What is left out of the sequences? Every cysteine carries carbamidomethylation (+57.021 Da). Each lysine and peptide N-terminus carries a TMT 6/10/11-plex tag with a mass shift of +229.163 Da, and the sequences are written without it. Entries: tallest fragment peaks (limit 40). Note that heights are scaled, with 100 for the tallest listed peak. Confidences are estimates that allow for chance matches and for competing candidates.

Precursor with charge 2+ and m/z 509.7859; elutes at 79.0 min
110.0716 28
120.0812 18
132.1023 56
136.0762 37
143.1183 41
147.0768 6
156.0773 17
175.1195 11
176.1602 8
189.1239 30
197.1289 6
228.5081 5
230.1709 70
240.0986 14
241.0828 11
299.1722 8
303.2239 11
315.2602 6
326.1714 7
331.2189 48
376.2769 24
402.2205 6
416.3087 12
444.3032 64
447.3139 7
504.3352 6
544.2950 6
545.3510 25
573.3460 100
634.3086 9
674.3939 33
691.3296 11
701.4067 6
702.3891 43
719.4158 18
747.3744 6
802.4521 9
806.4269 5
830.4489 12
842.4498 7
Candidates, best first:
1) TLEEQGL (high, 98%)
Modified residues: only the fixed ones
Chemical formula: C41[13C]4H76N9[15N]O16
Mass error: +2.7 ppm
Protein: Cytochrome c peroxidase, mitochondrial (CCP1, P00431)
Organism: Saccharomyces cerevisiae
Observed mass: 1017.557 Da
Annotation: 132.1023: y1 | 189.1239: y2 | 230.1709: whole tag | 299.1722: y3-H2O | 303.2239: a1 | 331.2189: b1 | 416.3087: a2 | 444.3032: b2 | 545.3510: a3 | 573.3460: b3 | 674.3939: a4 | 702.3891: b4 | 802.4521: a5 | 830.4489: b5

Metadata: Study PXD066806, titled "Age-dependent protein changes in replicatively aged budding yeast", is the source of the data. The sample comes from Saccharomyces cerevisiae. Experimental condition: strain: BY4743 (diploid); material: isolated nuclei. Cleaved with trypsin. The measurements were made on Q Exactive.